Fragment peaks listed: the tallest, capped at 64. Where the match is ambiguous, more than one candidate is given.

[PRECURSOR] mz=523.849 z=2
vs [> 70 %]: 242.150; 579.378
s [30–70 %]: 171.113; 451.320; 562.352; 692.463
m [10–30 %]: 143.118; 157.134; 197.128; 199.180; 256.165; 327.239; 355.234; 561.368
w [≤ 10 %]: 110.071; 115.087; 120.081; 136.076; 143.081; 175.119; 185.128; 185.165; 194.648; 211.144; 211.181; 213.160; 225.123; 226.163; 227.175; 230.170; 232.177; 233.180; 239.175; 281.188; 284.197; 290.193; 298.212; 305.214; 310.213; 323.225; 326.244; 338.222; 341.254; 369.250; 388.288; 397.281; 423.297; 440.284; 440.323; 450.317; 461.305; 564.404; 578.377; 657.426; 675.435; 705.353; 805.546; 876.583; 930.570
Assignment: VAALIQK[TMTpro], 98%
Molecular formula: C42[13C]7H88N10[15N]2O12; Monoisotopic mass: 1045.6820 Da; Intensity explained: 85%; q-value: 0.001; Precursor neutral mass: 1045.683 Da; Order not shown by the fragments: V1-A2
Peaks accounted for: internal AA-28 = 115.087, internal AA = 143.081, a2 = 143.118, internal AL-28 = 157.134, b2 = 171.113, internal AL = 185.128, internal LI-28 = 199.180, internal LI = 227.175, b3 = 242.150, internal AAL = 256.165, internal ALI = 298.212, intact tag = 305.214, a4 = 327.239, b4 = 355.234, internal AALI = 369.250, y1 = 451.320, y2-18 = 561.368, y2-17 = 562.352, y2 = 579.378, y3-17 = 675.435, y3 = 692.463, y4 = 805.546, y5 = 876.583

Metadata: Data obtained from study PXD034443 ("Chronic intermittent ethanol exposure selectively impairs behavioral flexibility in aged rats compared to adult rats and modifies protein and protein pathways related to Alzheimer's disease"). Material from Rattus norvegicus was analysed. Sample details: material: hippocampus; time: young adult (8 weeks old at start); tmt mix: ethanol gavage and water gavage rats; fraction: 8. The proteins were cleaved with trypsin. The experiment used Q Exactive HF as its mass spectrometer.